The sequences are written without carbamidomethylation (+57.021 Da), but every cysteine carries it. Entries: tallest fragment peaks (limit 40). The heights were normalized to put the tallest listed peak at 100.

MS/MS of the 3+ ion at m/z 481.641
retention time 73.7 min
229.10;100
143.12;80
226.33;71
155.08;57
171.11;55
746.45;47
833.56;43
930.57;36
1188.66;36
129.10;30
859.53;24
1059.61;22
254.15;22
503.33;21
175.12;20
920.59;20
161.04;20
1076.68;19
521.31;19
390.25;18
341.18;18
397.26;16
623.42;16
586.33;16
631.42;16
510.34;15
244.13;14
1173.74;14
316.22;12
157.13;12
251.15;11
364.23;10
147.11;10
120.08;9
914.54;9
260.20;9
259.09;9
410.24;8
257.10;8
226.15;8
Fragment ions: 147.11 is y(1) +K | 260.20 is y(2) +I | 397.26 is y(3) +H | 510.34 is y(4) +L | 623.42 is y(5) +L | 833.56 is y(7) +PL | 920.59 is y(8) +S | 1076.68 is y(10) +GV | 1173.74 is y(11) +P | 171.11 is b(2) +GI | 129.10 is y(1)-H2O | 143.12 is a(2) | 244.13 is int GVS | 254.15 is int VPG | 341.18 is int PGVS | 364.23 is int LLH
Best candidate: GIVPGVSPLLLHIK
Estimated confidence: very high
Alternative assignments: none close
Elemental formula: C69H119N17O16 | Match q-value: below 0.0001 | Stretches of unproven order: G1-I2, G5-V6, P8-L9

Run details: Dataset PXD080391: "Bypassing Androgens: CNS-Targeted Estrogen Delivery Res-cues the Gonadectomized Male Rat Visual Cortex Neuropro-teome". The specimen is from Rattus norvegicus. Visual cortex homogenized in 8 M urea, reduced, alkylated, trypsin digested, C18 cleanup; nanoLC on PepMap Neo C18 with Orbitrap Exploris 480, positive mode, DDA (90 min gradient) and DIA (60 min, variable 8 m/z windows). Sample conditions: strain: Brown Norway; material: visual cortex. The protease here was trypsin. MS instrument: Orbitrap Exploris 480.